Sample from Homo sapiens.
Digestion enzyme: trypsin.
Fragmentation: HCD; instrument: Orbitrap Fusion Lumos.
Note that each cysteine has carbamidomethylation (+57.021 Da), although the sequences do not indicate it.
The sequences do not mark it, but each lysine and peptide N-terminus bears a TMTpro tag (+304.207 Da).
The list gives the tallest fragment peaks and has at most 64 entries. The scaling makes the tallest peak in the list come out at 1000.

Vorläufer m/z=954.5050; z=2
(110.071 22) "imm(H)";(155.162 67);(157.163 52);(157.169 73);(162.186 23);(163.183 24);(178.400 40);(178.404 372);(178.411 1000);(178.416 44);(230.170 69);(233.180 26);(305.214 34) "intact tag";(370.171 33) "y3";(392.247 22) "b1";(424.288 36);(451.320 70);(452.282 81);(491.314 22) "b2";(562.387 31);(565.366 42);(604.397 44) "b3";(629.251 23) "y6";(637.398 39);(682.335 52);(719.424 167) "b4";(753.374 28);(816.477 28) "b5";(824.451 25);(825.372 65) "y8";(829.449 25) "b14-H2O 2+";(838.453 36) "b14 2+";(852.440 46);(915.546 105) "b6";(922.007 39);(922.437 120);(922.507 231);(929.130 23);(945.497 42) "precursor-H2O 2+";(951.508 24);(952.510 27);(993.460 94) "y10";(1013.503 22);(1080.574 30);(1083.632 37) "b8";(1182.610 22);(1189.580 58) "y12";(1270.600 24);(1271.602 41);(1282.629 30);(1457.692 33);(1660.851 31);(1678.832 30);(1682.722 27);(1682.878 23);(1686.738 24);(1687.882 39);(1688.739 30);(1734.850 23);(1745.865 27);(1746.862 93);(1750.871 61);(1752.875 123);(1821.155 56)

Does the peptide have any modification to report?
No, nothing to report.

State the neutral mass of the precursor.
Neutral mass: 1906.995 Da; formula: (m/z − 1.00728) × 2.

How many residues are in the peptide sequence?
16 residues in total.

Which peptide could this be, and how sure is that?
SVIDPVPAPVGDSHVD, probability 99%

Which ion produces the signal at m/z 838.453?
The signal at m/z 838.453 is annotated b14 2+: the first 14 residues (SVIDPVPAPVGDSH), charge 2+.

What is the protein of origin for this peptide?
Serine/threonine-protein kinase PAK 2 (PAK2, Q13177), residues 197 to 212.